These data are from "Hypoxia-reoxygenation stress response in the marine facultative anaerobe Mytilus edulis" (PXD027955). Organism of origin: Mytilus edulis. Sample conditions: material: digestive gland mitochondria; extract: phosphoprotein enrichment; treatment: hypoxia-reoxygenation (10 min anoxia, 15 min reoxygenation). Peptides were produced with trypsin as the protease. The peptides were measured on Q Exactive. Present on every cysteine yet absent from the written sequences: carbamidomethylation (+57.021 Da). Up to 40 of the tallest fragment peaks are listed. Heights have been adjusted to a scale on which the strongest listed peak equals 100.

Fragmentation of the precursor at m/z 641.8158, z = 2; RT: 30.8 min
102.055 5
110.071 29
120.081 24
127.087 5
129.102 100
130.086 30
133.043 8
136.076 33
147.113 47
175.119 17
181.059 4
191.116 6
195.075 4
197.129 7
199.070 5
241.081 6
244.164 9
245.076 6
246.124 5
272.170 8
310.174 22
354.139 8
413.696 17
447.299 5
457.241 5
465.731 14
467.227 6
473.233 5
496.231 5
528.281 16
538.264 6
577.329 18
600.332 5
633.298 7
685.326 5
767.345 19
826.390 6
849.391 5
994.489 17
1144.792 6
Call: CKDTHIAFYK (firm, 99%)
Calculated monoisotopic mass: 1281.6176 Da
Mass error: -0.4 ppm
Explained intensity: 67%
Cleavages seen: 5 of 9
Species: Mytilus edulis
Peak identities: Imm-H 110.071; Imm-F 120.081; y1-H2O 129.102; y1-NH3 130.086; a1 133.043; Imm-Y 136.076; y1 147.113; y2 310.174; int. DTH 354.139; b7(2+) 413.696; y3 457.241; int. DTHI 467.227; y4 528.281; parent-NH3(2+) 633.298; b7 826.390; y8 994.489